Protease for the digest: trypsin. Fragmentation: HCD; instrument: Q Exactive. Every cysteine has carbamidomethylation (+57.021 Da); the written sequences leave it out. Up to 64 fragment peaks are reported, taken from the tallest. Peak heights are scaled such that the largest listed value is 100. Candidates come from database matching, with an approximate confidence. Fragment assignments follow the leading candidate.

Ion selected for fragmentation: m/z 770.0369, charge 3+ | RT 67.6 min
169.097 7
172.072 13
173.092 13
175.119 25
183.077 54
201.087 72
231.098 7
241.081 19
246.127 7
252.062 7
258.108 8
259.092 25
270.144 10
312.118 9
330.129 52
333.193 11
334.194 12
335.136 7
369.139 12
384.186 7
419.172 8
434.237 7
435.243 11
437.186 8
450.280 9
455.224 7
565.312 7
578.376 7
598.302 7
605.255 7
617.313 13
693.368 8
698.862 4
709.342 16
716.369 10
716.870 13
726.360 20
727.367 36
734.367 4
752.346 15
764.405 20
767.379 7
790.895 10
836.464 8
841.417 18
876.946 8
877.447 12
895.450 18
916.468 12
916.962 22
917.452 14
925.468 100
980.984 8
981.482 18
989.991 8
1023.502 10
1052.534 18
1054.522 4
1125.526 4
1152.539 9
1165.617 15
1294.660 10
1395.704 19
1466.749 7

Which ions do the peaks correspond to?
- internal PA, 169.10
- a2, 173.09
- y1, 175.12
- b2-H2O, 183.08
- b2, 201.09
- internal TE, 231.10
- internal EE-H2O, 241.08
- internal EE, 259.09
- internal PAT, 270.14
- b3-H2O, 312.12
- b3, 330.13
- internal PATN, 384.19
- y3, 450.28
- internal PATNA, 455.22
- y4, 578.38
- y13(2+), 790.90
- y6, 836.46
- y14(2+), 841.42
- y15(2+), 876.95
- y15(2+) 13C, 877.45
- y16-H2O(2+), 916.47
- y16-NH3(2+), 916.96
- y16(2+), 925.47
- y17-H2O(2+), 980.98
- y17-NH3(2+), 981.48
- y17(2+), 989.99
- y8, 1052.53
- y18(2+), 1054.52
- y9, 1165.62
- y10, 1294.66
- y11, 1395.70
- y12, 1466.75

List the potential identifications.
[Acetyl]-SAEEPATNATELSEEEKFKR
How sure: near certain